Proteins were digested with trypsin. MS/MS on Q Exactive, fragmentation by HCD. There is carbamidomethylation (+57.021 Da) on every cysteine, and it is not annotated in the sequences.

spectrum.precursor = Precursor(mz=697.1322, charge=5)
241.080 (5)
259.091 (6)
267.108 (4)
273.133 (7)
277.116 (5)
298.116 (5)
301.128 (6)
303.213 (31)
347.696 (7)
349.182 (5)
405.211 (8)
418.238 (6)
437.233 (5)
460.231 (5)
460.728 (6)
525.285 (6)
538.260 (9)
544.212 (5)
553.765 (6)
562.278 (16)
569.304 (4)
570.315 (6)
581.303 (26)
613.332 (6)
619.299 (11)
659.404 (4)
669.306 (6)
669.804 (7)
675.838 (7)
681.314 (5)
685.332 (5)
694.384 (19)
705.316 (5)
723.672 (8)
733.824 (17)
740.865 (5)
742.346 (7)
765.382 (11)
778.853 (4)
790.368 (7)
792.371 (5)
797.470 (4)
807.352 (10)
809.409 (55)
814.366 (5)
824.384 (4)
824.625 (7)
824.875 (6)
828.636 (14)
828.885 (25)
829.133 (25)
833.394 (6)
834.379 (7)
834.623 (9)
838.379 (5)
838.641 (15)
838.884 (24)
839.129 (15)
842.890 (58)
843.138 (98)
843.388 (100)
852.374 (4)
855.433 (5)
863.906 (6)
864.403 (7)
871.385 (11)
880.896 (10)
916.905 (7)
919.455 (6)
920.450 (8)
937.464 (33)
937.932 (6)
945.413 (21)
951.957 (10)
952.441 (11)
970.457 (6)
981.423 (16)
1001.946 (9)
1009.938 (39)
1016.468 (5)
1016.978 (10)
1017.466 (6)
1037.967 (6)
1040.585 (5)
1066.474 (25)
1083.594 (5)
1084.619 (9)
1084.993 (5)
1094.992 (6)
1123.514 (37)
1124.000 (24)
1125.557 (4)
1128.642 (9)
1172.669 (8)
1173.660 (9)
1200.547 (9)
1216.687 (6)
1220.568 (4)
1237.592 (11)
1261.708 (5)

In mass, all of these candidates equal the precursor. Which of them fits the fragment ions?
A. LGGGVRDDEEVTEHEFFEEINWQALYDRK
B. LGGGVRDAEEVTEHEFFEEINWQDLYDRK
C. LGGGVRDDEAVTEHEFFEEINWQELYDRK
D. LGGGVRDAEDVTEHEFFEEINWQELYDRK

LGGGVRDAEEVTEHEFFEEINWQDLYDRK, listed as B. Per candidate, the matched b and y ions number 7 for A, 24 for B, 8 for C and 9 for D.

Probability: 99%
Interpreted peaks:
- 303.213: y2
- 418.238: y3
- 581.303: y4
- 694.384: y5
- 347.696: y5++
- 809.409: y6
- 405.211: y6++
- 937.464: y7
- 562.278: y8++
- 1237.592: y9
- 619.299: y9++
- 675.838: y10++
- 951.957: y14++
- 1016.468: y15++
- 1084.993: y16++
- 723.672: y16+++
- 833.394: y19+++
- 981.423: y23+++
- 1123.514: y28+++
- 855.433: b9
- 790.368: b15++
- 863.906: b16++
- 1001.946: b18++
- 1066.474: b19++
- 919.455: y7-H2O
- 920.450: y7-NH3
- 460.231: y7-H2O++
- 460.728: y7-NH3++
- 553.765: y8-NH3++
- 1220.568: y9-NH3
- 544.212: int. NWQD
- 864.403: b16++ M+1
- 1016.978: y15++ M+1